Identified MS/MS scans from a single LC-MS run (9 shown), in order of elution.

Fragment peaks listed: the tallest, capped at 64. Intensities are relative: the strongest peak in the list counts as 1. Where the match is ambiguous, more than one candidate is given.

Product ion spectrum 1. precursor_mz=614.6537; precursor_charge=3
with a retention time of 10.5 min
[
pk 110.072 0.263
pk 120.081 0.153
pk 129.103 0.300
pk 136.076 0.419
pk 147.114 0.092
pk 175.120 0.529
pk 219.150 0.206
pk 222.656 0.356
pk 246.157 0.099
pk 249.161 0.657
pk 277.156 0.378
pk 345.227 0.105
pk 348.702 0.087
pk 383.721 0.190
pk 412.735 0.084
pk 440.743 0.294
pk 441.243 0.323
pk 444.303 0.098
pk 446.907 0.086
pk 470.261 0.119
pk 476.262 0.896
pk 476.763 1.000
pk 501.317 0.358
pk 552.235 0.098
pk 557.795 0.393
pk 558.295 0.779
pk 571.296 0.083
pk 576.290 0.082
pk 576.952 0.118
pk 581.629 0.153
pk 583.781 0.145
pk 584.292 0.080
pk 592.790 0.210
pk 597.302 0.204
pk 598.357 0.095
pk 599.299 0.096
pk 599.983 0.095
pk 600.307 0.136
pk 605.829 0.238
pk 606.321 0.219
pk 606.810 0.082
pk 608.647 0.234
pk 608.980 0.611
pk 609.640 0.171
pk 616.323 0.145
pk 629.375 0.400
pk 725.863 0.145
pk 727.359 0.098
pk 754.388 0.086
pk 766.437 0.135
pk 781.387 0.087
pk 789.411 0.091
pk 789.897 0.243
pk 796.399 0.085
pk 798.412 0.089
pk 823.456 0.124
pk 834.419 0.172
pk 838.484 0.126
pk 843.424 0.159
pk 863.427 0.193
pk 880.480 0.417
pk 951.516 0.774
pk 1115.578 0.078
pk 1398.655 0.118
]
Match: VFQENREAATHDLRR (0.90)
Protein: Type I secretion outer membrane protein, TolC family (DVU_1013, Q72DB6)
Labelled peaks:
- 608.98: precursor-NH3+++
- 175.12: y1
- 222.66: y3++
- 110.07: imm(H)
- 789.90: y13-NH3++
- 608.65: precursor-H2O+++
- 219.15: a2
- 863.43: y14-NH3++
- 834.42: b14++
- 120.08: imm(F)
- 581.63: y14+++
- 725.86: y12-NH3++
- 470.26: y8++
- 1398.66: b12
- 444.30: y3
- 789.41: y13-H2O++
- 798.41: y13++
- 348.70: y5++

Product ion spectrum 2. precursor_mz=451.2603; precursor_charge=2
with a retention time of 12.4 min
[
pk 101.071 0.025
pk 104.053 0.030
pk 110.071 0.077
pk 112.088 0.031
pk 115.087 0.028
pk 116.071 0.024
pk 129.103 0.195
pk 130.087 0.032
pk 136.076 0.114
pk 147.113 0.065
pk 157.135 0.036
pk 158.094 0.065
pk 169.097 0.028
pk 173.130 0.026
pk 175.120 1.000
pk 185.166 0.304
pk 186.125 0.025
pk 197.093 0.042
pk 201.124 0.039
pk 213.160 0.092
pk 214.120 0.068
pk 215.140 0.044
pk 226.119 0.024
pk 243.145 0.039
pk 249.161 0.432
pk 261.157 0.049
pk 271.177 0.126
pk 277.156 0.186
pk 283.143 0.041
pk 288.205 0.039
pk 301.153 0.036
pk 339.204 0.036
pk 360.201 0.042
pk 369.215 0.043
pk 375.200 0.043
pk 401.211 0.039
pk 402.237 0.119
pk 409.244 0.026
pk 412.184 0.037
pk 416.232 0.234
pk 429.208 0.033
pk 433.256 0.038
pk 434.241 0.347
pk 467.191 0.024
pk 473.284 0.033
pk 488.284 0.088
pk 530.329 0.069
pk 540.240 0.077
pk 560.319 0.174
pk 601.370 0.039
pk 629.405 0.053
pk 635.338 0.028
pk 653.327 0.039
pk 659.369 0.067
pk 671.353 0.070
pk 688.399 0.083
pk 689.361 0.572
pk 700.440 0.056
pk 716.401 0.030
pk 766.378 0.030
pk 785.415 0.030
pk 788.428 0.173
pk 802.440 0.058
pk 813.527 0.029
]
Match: VNSILNKN (0.90)
Protein: Response regulator receiver (MMP1304, Q6LXP5)
Labelled peaks:
- 488.28: y4
- 688.40: y6
- 214.12: b2
- 802.44: y7
- 261.16: y2
- 375.20: y3
- 197.09: b2-NH3
- 283.14: b3-H2O
- 243.15: y2-H2O
- 601.37: y5
- 301.15: b3
- 785.42: y7-NH3
- 186.13: a2

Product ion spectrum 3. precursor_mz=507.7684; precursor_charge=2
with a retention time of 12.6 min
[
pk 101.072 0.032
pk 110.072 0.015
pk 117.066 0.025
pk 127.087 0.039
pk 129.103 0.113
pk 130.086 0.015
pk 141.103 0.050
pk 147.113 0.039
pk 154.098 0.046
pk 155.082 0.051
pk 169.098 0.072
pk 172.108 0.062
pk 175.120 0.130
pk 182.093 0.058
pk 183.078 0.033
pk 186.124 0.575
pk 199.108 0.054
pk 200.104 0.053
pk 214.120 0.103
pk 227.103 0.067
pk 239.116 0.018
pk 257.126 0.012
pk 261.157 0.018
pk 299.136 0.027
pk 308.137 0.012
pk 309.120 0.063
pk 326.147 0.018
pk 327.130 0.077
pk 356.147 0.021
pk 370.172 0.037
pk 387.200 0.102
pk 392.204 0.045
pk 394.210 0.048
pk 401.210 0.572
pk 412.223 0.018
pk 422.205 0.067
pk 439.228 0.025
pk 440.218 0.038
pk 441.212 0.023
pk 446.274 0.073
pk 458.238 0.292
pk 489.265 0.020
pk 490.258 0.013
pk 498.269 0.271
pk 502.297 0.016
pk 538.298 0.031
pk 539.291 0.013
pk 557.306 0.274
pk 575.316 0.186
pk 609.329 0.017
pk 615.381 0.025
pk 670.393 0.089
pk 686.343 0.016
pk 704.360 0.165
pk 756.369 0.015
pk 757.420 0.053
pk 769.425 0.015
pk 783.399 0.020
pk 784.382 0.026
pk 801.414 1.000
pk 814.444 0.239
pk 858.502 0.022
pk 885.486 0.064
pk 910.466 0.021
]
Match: NVPEEGTIR (0.99)
Protein: Type I secretion outer membrane protein, TolC family (DVU_1013, Q72DB6)
Labelled peaks:
- 801.41: y7
- 186.12: a2
- 401.21: y7++
- 557.31: y5-H2O
- 575.32: y5
- 704.36: y6
- 175.12: y1
- 214.12: b2
- 446.27: y4
- 227.10: PE internal
- 422.21: b4-H2O
- 199.11: PE-CO internal
- 392.20: y7-H2O++
- 440.22: b4
- 784.38: y7-NH3
- 356.15: PEE internal
- 783.40: y7-H2O
- 412.22: a4
Further peaks fit a co-eluting peptide: GVDKLANAVK, 2+, precursor 507.80. Ions: y1 147.11, y5 502.30, y6 615.38, b8 769.43, y8 858.50

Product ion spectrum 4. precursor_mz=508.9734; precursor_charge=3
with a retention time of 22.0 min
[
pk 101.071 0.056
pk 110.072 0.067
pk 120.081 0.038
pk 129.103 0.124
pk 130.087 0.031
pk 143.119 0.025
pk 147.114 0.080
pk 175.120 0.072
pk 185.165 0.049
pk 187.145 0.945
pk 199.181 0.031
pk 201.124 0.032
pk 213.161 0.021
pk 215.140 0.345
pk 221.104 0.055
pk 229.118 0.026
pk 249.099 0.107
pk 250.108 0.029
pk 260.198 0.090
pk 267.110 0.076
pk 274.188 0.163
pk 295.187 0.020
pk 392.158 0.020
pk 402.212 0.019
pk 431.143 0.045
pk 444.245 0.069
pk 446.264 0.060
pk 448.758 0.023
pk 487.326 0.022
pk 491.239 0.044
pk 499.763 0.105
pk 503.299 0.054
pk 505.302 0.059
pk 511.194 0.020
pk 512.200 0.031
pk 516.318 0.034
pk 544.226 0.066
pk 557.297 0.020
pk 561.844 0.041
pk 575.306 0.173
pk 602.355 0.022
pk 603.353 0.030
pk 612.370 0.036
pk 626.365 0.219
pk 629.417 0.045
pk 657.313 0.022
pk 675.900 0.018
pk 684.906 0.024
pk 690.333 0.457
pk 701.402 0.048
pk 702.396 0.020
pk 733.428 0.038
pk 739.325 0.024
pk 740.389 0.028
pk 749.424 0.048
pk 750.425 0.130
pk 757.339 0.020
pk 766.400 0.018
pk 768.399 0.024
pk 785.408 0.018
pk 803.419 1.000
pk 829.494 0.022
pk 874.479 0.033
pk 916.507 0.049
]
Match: RGDRVQAIIIEVR (0.90)
Protein: Transcription termination/antitermination protein NusA (nusA, Q72EQ9)
Labelled peaks:
- 626.37: b11++
- 274.19: y2
- 175.12: y1
- 505.30: b9++
- 101.07: imm(Q)
- 503.30: precursor-NH3+++
- 561.84: b10++
- 612.37: y5-NH3
- 516.32: y4
- 684.91: y12++
- 448.76: b8++
- 766.40: b7-NH3
- 675.90: b12++

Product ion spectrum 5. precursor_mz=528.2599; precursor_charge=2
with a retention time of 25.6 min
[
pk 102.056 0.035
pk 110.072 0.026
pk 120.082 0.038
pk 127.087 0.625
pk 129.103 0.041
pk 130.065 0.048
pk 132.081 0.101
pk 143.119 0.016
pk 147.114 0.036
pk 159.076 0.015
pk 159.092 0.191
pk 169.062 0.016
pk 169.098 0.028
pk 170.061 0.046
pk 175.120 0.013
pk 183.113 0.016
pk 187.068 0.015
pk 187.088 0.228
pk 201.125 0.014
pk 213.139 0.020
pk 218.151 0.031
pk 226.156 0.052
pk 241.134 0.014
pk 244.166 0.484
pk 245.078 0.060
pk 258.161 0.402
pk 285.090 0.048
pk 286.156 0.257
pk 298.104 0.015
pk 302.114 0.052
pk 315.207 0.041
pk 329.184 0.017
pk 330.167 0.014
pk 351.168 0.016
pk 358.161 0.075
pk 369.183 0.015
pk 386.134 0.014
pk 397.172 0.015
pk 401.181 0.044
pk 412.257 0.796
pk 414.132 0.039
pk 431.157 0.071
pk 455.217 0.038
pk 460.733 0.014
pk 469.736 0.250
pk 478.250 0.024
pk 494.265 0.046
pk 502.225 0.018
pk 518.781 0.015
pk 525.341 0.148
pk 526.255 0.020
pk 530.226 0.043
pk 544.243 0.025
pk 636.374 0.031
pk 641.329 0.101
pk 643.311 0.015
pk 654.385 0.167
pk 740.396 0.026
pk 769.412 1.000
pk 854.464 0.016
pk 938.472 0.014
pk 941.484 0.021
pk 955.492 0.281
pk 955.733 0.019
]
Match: EGEVFFEAK (0.90)
Protein: Nicotinate-nucleotide pyrophosphorylase [carboxylating] (modD, Q6LZV7)
Labelled peaks:
- 641.33: y5
- 494.27: y4
- 129.10: y1-H2O
- 455.22: y8-NH3++
- 120.08: imm(F)
- 147.11: y1
- 102.06: a1
- 218.15: y2
- 740.40: y6
- 544.24: b5-H2O
- 329.18: y3-H2O
- 169.06: b2-H2O
- 298.10: b3-H2O
- 159.08: a2
- 397.17: b4-H2O
- 187.07: b2
- 201.13: y2-NH3
- 330.17: y3-NH3
Further peaks fit a co-eluting peptide: VWDEIPAPK, 2+, precursor 527.79. Ions: y2 244.17, b2 286.16, b3 401.18, y4 412.26, y5 525.34, b4 530.23, b5 643.31, y6 654.39, y7 769.41, y8 955.49

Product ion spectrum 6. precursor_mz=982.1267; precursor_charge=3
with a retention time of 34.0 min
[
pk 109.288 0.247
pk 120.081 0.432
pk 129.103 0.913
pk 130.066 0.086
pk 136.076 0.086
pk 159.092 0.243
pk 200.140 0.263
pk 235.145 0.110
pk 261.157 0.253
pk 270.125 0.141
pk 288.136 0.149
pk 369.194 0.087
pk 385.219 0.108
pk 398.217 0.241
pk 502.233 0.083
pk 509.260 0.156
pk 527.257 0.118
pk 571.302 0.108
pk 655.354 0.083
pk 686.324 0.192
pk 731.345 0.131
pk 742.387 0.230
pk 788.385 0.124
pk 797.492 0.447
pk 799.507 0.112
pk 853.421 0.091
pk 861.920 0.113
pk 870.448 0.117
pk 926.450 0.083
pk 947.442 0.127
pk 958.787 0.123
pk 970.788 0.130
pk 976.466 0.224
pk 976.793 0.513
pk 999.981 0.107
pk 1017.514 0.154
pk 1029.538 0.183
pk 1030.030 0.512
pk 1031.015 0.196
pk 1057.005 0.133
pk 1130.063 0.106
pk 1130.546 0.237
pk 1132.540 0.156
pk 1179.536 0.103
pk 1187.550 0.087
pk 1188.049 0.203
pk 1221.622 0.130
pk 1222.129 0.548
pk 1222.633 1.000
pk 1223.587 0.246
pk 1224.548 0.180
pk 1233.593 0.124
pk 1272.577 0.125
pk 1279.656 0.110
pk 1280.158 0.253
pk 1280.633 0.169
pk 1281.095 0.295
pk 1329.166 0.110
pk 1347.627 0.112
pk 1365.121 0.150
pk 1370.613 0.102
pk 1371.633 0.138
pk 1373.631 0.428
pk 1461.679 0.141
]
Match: AKGQWDFNFEFLNNTDFQSKEHGGK (0.90)
Protein: Porin (DVU_0799, Q72DY0)
Labelled peaks:
- 129.10: y1-H2O
- 976.79: precursor-NH3+++ isotope
- 120.08: imm(F)
- 200.14: b2
- 261.16: y3
- 159.09: imm(W)
- 398.22: y4
- 742.39: y7
- 976.47: precursor-NH3+++
- 1188.05: y20++ isotope
- 686.32: b6
- 509.26: y9++
- 1132.54: y10
- 1017.51: y9
- 1461.68: y13
- 731.35: y13++
- 947.44: b8
- 1233.59: y11
- 527.26: y5
- 870.45: y8
- 1347.63: y12
- 385.22: b4
- 571.30: b5
- 1370.61: b11
- 853.42: y8-NH3
- 1187.55: y20++
- 655.35: y6

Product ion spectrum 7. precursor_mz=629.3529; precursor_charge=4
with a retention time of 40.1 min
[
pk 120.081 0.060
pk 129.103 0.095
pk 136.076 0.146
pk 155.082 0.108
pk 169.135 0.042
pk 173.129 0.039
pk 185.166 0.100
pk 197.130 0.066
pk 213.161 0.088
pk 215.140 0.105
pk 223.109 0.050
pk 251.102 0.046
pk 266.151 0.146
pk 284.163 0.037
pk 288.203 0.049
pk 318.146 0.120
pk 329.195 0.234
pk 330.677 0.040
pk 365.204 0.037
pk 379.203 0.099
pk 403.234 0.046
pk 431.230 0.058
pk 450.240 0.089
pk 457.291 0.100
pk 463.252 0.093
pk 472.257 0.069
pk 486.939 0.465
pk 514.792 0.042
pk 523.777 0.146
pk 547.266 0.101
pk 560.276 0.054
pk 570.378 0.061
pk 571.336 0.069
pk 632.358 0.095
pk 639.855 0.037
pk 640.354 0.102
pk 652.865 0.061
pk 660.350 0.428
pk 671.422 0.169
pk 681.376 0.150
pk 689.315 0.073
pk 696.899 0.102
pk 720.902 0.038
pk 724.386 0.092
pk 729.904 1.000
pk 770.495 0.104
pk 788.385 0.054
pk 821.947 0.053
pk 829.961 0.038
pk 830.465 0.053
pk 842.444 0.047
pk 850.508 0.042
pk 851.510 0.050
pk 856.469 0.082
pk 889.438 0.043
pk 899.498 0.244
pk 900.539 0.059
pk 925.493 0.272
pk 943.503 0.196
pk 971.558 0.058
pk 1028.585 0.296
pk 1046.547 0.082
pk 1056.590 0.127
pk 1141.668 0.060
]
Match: ERFNLPVSIPGYLEEVTLKPGR (0.99)
Protein: Metallo-beta-lactamase family protein (DVU_1530, Q72BV4)
Labelled peaks:
- 729.90: y13++
- 486.94: y13+++
- 660.35: b5
- 1028.59: y9
- 925.49: b8-H2O
- 329.20: y3
- 943.50: b8
- 671.42: y6
- 681.38: y12++
- 266.15: PVS-H2O internal
- 136.08: imm(Y)
- 1056.59: b9
- 318.15: PGY internal
- 155.08: PG internal
- 215.14: TL internal
- 770.50: y7
- 547.27: b4
- 457.29: y4
- 379.20: b6++
- 632.36: a5
- 463.25: b8-H2O++
- 856.47: b7
- 689.32: PGYLEE internal
- 571.34: y10++
- 472.26: b8++
- 197.13: PV internal
- 570.38: y5
- 652.87: y11++
- 120.08: imm(F)
- 1141.67: y10
- 431.23: IPGY internal
- 560.28: PGYLE internal
- 830.47: y15++ isotope
- 169.14: PV-CO internal
- 514.79: y9++
- 330.68: b5++
- 720.90: y13-H2O++
- 829.96: y15++
- 284.16: PVS internal

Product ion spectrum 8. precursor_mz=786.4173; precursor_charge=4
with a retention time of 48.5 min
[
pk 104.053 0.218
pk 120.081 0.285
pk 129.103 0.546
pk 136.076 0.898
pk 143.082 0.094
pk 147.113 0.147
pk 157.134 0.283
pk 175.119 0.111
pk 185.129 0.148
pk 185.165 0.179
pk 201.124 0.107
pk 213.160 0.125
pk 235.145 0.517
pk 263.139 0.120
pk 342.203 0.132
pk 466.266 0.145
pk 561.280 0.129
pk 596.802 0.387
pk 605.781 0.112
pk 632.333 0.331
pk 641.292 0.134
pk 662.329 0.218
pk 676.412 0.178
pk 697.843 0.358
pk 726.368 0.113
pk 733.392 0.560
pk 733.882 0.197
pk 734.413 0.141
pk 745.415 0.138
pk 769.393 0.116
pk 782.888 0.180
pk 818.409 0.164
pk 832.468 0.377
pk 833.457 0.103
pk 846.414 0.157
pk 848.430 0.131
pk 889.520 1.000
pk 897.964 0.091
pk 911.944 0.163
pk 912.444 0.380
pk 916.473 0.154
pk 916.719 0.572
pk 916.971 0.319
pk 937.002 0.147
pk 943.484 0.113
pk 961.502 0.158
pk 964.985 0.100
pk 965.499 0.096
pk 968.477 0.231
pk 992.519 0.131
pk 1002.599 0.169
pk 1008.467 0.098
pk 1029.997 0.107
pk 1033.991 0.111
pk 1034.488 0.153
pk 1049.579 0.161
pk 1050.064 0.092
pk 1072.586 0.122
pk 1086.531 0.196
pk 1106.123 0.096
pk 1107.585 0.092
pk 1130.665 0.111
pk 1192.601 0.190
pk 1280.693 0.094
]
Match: AIGLSTHSPEQAMAAVAAGVDYIGVGPIFATK (0.90)
Protein: Thiamine-phosphate synthase (thiE-1, Q72AA6)
Labelled peaks:
- 889.52: y9
- 136.08: imm(Y)
- 129.10: y1-H2O
- 596.80: b12++
- 697.84: b14++
- 632.33: y12-NH3++
- 120.08: imm(F)
- 157.13: a2
- 104.05: imm(M)
- 662.33: b13++
- 1192.60: b12
- 782.89: b16++
- 676.41: y6
- 1002.60: y10
- 818.41: b17++
- 185.13: b2
- 147.11: y1
- 466.27: y4
- 745.42: y15-H2O++
- 561.28: b11++
- 201.12: LS internal
- 143.08: AA internal
- 1280.69: y12

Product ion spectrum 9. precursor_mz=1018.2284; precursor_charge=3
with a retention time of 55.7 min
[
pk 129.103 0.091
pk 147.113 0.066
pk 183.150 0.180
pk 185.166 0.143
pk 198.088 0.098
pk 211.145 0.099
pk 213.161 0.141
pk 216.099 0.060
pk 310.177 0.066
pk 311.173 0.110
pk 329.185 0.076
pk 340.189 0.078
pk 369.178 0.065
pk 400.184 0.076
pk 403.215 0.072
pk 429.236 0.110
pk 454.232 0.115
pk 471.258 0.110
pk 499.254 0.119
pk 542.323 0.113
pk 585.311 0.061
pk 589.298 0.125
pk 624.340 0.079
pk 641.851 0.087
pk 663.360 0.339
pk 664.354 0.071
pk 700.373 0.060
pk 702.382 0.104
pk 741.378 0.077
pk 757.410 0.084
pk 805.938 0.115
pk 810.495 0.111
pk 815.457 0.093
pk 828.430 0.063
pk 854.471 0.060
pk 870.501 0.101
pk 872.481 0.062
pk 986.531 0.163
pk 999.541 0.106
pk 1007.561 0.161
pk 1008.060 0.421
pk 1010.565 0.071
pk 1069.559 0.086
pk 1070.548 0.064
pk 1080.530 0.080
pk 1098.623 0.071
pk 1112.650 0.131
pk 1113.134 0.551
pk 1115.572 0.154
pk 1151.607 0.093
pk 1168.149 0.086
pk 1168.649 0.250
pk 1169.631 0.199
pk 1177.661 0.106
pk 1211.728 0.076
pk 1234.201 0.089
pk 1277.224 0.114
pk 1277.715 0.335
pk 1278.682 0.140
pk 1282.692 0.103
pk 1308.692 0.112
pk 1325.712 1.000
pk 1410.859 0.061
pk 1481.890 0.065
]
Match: VLTDLSQLESTLLNTVPIEGNLLNNDVK (0.90)
Protein: Hemolysin-type calcium-binding repeat protein (DVU_1012, Q72DB7)
Labelled peaks:
- 1325.71: y12
- 663.36: y12++
- 986.53: y9
- 1115.57: y10
- 185.17: a2
- 213.16: b2
- 589.30: y5
- 542.32: b5
- 1308.69: y12-NH3
- 311.17: LSQ-H2O internal
- 429.24: b4
- 999.54: b9
- 702.38: y6
- 1282.69: b12-H2O
- 870.50: b8
- 129.10: y1-H2O
- 757.41: b7
- 624.34: PIEGNL internal
- 340.19: PIE internal
- 329.19: LSQ internal
- 147.11: y1
Further peaks fit a co-eluting peptide: NAAADIAAKLEGLVLAIPMR, 2+, precursor 1019.09. Ions: y3 403.22, y11 1211.73, y13 1410.86, y14 1481.89

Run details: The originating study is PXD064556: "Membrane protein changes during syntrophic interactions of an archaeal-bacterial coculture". Species listed for the study: Nitratidesulfovibrio vulgaris str. Hildenborough and Methanococcus maripaludis S2. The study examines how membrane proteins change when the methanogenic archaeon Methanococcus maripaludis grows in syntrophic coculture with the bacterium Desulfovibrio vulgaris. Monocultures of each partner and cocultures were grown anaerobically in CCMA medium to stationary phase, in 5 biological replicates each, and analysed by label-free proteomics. Recorded for this sample: material: whole cells; medium: CCMA medium, anaerobic, 37 °C; time: stationary phase. Digestion: trypsin. Mass spectrometer: Orbitrap Exploris 480. Fragmentation method: HCD.